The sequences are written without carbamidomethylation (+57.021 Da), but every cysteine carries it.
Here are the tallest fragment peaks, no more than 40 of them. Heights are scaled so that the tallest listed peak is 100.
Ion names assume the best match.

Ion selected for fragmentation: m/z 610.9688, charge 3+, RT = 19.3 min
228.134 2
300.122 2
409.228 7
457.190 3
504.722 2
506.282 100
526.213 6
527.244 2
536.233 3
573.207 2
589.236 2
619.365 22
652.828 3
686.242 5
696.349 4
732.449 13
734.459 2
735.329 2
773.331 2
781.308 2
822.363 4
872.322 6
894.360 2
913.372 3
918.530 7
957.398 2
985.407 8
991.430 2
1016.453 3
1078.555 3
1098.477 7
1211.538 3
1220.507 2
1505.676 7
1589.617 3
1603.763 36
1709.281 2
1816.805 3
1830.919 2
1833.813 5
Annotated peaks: {"409.228": "y3 +PHR", "506.282": "y4 +P", "619.365": "y5 +I", "732.449": "y6 +L", "918.530": "y7 +W", "1078.555": "y8 +C", "652.828": "y10^2 +PE", "696.349": "y11^2 +S", "1603.763": "y13 +PD", "228.134": "b2 +QV", "527.244": "b5 +PDS", "913.372": "b8 +PEC", "735.329": "b7-H2O", "526.213": "internal PDSPE", "573.207": "internal PECW", "686.242": "internal PDSPEC"}
Peptide call: QVPDSPECWLIPPHR (high)
Theoretical neutral mass: 1829.8883 Da
Matched intensity: 74%
Bond coverage: 9 of 14
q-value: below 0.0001
Species: Akkermansia muciniphila
Precursor neutral mass: 1829.885 Da
Stretches of unproven order: Q1-V2, P3-D4, P6-E7, P13-R15

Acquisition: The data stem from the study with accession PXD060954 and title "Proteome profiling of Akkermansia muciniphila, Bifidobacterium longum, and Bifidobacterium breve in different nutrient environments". The sample derives from Akkermansia muciniphila ATCC BAA-835. Proteins were digested with trypsin. Mass spectrometer: timsTOF Pro.